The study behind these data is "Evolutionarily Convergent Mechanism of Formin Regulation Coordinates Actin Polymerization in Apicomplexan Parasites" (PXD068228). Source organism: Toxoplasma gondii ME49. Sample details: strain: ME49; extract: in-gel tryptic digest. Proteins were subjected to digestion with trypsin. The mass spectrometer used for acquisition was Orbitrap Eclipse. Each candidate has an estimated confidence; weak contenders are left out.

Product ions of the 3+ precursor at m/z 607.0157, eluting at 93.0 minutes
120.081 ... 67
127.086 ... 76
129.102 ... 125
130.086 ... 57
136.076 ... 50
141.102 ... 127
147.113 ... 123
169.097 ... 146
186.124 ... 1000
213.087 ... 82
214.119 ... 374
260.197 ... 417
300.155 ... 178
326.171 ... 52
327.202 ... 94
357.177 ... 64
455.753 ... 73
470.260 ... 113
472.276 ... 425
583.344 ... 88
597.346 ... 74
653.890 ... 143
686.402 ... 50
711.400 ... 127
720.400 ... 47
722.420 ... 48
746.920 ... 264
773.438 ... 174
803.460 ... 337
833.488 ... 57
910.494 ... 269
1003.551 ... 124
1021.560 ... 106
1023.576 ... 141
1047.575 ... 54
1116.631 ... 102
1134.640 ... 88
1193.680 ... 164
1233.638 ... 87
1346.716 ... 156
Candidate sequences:
1. NVIADIGLLHSTIPDLK [0.99]
Molecular formula: C82H139N21O25
Calculated mass: 1818.0251 Da
Precursor mass error: +0.1 ppm
Matched intensity: 76%
Backbone bonds with an ion: 12 of 16
Source protein: Sin3-associated polypeptide SAP18 (SAP18, S8F3I3)
Residues: 569-585
Protein's organism: Toxoplasma gondii
Observed mass: 1818.025 Da
Order not fixed by the main ion series: N1-V2, G7-L8, T12-I13, P14-D15
Matched peaks:
120.081 ... 67 [?]
127.086 ... 76 [?]
129.102 ... 125 [y1-H2O]
130.086 ... 57 [y1-NH3]
136.076 ... 50 [?]
141.102 ... 127 [?]
147.113 ... 123 [y1]
169.097 ... 146 [?]
186.124 ... 1000 [a2]
213.087 ... 82 [internal PD]
214.119 ... 374 [b2]
260.197 ... 417 [y2]
300.155 ... 178 [internal IAD]
326.171 ... 52 [internal IPD]
327.202 ... 94 [b3]
357.177 ... 64 [internal ADIG]
455.753 ... 73 [y8^2]
470.260 ... 113 [?]
472.276 ... 425 [y4]
583.344 ... 88 [?]
597.346 ... 74 [y11^2]
653.890 ... 143 [y12^2]
686.402 ... 50 [y6]
711.400 ... 127 [y13^2]
720.400 ... 47 [?]
722.420 ... 48 [?]
746.920 ... 264 [y14^2]
773.438 ... 174 [y7]
803.460 ... 337 [y15^2]
833.488 ... 57 [?]
910.494 ... 269 [y8]
1003.551 ... 124 [?]
1021.560 ... 106 [?]
1023.576 ... 141 [y9]
1047.575 ... 54 [?]
1116.631 ... 102 [?]
1134.640 ... 88 [?]
1193.680 ... 164 [y11]
1233.638 ... 87 [?]
1346.716 ... 156 [?]